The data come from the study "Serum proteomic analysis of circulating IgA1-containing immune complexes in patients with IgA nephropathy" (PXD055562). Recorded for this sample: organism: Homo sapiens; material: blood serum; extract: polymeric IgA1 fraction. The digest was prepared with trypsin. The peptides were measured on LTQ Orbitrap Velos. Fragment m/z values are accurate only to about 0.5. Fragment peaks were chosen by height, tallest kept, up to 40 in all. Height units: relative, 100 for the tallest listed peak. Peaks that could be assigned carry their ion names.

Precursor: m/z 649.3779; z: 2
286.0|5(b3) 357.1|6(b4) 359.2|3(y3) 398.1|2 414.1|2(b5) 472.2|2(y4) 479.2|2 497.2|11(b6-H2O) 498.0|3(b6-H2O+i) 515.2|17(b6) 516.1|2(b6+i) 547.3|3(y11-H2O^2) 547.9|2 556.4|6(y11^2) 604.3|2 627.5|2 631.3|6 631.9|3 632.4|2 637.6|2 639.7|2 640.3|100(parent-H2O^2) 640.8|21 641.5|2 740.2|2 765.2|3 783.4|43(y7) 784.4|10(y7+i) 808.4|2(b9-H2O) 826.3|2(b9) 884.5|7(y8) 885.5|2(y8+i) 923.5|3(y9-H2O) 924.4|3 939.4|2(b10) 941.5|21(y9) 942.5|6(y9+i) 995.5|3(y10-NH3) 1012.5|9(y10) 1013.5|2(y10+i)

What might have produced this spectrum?
ADVAGTPTIILAR
Reliability: 99%